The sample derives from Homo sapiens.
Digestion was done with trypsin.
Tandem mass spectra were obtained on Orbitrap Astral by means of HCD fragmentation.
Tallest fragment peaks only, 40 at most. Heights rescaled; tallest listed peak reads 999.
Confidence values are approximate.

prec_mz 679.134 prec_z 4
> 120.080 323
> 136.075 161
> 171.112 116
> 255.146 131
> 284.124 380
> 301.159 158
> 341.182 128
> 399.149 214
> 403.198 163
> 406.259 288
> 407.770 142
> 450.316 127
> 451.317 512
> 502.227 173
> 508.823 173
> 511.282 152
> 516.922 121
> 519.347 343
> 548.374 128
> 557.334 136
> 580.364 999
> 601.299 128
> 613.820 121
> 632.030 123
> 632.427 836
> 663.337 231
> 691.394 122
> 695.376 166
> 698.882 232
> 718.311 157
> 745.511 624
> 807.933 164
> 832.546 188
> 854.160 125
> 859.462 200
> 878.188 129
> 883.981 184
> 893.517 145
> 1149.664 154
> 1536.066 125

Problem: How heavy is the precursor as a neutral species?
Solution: The value is 2712.507 Da, the product of (m/z − 1.00728) and 4.

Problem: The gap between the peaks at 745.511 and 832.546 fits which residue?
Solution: It works out to 87.035, which fits serine (S) (residue mass 87.032).

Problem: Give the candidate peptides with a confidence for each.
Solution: [+304.2071]-TILLSTTDPADFAVAEALEK[+304.2071], probability 0.99

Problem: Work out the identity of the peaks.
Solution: 451.317 (y1), 580.364 (y2), 893.517 (y5), 698.882 (y10^2+), 406.259 (b1), 519.347 (b2), 632.427 (b3), 745.511 (b4), 832.546 (b5), 1149.664 (b8), 171.112 (int(AV)), 284.124 (int(DPA)), 399.149 (int(DPAD)), 502.227 (int(PADFA)), 601.299 (int(PADFAV)), 120.080 (immonium F)